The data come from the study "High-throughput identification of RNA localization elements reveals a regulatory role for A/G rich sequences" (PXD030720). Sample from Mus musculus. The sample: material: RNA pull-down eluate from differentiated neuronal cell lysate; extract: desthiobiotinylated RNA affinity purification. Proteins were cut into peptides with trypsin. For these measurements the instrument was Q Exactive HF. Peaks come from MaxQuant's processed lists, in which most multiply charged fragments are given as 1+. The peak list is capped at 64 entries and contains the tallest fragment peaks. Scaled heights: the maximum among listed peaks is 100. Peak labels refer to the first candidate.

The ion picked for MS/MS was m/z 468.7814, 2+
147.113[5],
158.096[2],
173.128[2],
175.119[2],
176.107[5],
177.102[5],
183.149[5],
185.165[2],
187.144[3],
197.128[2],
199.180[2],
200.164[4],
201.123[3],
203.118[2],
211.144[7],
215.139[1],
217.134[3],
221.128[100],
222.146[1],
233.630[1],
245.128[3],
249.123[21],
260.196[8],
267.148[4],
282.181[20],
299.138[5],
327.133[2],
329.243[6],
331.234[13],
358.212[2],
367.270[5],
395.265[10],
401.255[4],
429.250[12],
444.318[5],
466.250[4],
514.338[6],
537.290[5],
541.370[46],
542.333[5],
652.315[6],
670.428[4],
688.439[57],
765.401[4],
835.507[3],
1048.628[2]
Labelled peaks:
mz,ion
147.113,y1+
260.196,y2+
331.234,y3+
444.318,y4+
541.370,y5+
688.439,y6+
835.507,y7+
249.123,b2+
221.128,a2+
183.149,internal PL-CO
211.144,internal PL
217.134,internal FP-CO
245.128,internal FP
282.181,internal PLA
358.212,internal FPL
395.265,internal PLAL
429.250,internal FPLA
Candidate: TFFPLALK
Estimated probability: 0.99
Intensity explained: 77%; Bonds covered: 7 of 7; Protein: Zinc finger C2HC domain-containing protein 1A (Zc2hc1a, Q8BJH1); Position in protein: 25-32; Precursor neutral mass: 935.548 Da